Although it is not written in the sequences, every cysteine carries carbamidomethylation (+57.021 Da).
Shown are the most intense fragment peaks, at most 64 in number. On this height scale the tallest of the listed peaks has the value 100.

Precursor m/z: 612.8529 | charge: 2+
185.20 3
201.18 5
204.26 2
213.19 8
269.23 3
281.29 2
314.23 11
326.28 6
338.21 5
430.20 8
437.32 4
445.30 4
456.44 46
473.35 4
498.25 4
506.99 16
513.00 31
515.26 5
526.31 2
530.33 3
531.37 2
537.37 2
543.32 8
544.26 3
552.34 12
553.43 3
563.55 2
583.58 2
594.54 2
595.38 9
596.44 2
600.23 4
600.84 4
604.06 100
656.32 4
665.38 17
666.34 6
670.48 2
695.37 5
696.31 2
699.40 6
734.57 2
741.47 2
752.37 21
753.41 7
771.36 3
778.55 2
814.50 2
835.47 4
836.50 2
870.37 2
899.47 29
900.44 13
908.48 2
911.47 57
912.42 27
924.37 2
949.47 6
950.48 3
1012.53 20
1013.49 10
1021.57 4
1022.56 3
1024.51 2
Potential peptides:
* VLIFGGTGYIGK | near certain
Modified residues: none | Elemental formula: C59H93N13O15 | Mass error: -0.1 ppm | Intensity explained: 44% | Backbone bonds with an ion: 7 of 11 | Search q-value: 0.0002 | Measured neutral mass: 1223.691 Da
Annotated peaks: a2 = 185.20 | b2 = 213.19 | b3 = 326.28 | a4 = 445.30 | b4 = 473.35 | y10^2 = 506.99 | b5 = 530.33 | y5 = 537.37 | p-H2O^2 = 604.06 | b7-H2O = 670.48 | y7 = 695.37 | y7 isotope = 696.31 | y8 = 752.37 | y8 isotope = 753.41 | y9 = 899.47 | y9 isotope = 900.44 | b9 = 908.48 | y10 = 1012.53 | y10 isotope = 1013.49 | b10 = 1021.57 | b10 isotope = 1022.56

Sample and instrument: Origin (species): Ceratopteris richardii. Experimental condition: run type: fraction series; material: frond extract; extract: native extract, size exclusion chromatography. Digest: trypsin. Acquisition was done on Orbitrap Fusion. Low-resolution MS/MS; allow 0.5 m/z on fragment masses.